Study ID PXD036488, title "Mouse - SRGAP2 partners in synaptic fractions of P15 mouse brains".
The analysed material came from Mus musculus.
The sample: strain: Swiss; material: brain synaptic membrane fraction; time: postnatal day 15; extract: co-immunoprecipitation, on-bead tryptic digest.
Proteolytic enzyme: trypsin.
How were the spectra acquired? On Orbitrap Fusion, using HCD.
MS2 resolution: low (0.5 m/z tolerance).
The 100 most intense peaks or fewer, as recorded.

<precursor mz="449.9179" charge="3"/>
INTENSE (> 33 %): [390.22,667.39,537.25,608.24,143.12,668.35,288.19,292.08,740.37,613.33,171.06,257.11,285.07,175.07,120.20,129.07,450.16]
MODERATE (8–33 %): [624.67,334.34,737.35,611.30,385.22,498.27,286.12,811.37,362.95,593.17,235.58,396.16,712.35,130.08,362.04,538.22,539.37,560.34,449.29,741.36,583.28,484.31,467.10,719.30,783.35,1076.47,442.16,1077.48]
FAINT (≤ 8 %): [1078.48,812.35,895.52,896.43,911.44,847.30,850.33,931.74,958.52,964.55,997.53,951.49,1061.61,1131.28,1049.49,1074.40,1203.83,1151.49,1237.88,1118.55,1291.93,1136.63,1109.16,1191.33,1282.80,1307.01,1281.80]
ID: VERLIEAFSQR [0.99]
PTMs: none; Chemical formula: C59H98N18O18; Theoretical neutral mass: 1346.7306 Da; Share of listed intensity explained: 42%; Measured neutral mass: 1346.732 Da; Order taken from the database: S9-Q10
Identified fragments: imm F = 120.20, y1 = 175.07, y2-18 = 285.07, b3 = 385.22, y3 = 390.22, b4 = 498.27, y4 = 537.25, y4 isotope = 538.22, y9^2+ = 560.34, y5 = 608.24, b5 = 611.30, y10^2+ = 624.67, y6-18 = 719.30, y6 = 737.35, b6 = 740.37, b6 isotope = 741.36, b7 = 811.37, b7 isotope = 812.35, y7 = 850.33, b8 = 958.52